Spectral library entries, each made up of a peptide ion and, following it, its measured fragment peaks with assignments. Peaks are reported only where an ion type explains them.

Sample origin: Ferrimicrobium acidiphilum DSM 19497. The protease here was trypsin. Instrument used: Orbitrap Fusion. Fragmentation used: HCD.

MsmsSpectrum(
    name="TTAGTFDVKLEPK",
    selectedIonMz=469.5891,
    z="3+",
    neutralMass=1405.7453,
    Mz=[129.102, 130.086, 145.097, 147.113, 159.076, 173.092, 175.108, 185.092, 203.103, 212.103, 226.155, 230.114, 244.166, 256.129, 355.198, 357.232, 373.209, 486.293, 488.281, 529.799, 538.805, 558.310, 558.810, 567.315, 593.828, 602.834, 614.388, 644.350, 653.358, 653.860, 713.457, 828.483, 975.551, 1076.595, 1133.620],
    int=[0.20, 0.51, 0.09, 0.09, 0.11, 0.06, 0.56, 0.22, 0.34, 0.06, 0.12, 0.10, 0.86, 0.09, 0.08, 0.25, 0.05, 0.20, 0.16, 0.08, 0.20, 0.08, 0.09, 0.58, 0.22, 1.00, 0.24, 0.05, 0.17, 0.19, 0.18, 0.33, 0.23, 0.05, 0.07],
    ion=["y1-H2O", "y1-NH3", "internal TA-CO", "y1", "internal GT", "internal TA", "a2", "b2-H2O", "b2", "internal TAG-H2O", "y2-H2O", "internal TAG", "y2", "b3-H2O", "y3-H2O", "y6^2", "y3", "y4", "y8^2", "y9-H2O^2", "y9^2", "y10-H2O^2", "y10-H2O^2 M+1", "y10^2", "y11-H2O^2", "y11^2", "y5", "y12-H2O^2", "y12^2", "y12^2 M+1", "y6", "y7", "y8", "y9", "y10"]
)
ID confidence: very high, 99%

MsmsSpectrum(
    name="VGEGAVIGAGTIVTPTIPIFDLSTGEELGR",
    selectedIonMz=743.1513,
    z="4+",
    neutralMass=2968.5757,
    Mz=[199.107, 232.140, 473.240, 474.269, 513.271, 603.313, 626.354, 660.334, 717.370, 754.414, 761.381, 848.416, 872.963, 894.470, 912.478, 961.496, 1007.554, 1025.569, 1076.533, 1124.628, 1223.587, 1225.673, 1433.732],
    int=[0.12, 0.16, 0.37, 0.13, 0.18, 0.13, 0.23, 0.94, 0.39, 0.17, 0.58, 0.89, 0.40, 0.50, 0.33, 0.24, 0.44, 0.40, 0.26, 0.30, 0.32, 0.22, 1.00],
    ion=["internal TP", "y2", "internal PIFD", "y4", "b6", "y5", "b7", "y6", "y13^2", "b9", "y7", "y8", "y16^2", "b11-H2O", "b11", "y9", "b12-H2O", "b12", "y10", "b13", "y11", "b14", "y13"]
)
ID confidence: very high, 99%

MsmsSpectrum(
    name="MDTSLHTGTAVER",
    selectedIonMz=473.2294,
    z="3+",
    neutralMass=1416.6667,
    Mz=[175.120, 435.727, 586.307, 586.812, 632.338, 643.824, 644.324, 733.387],
    int=[0.35, 0.70, 0.50, 0.64, 0.61, 1.00, 1.00, 1.00],
    ion=["y1", "y8^2", "y11^2", "y11^2 M+1", "y6", "y12^2", "y12^2 M+1", "y7"]
)
ID confidence: very high, 99%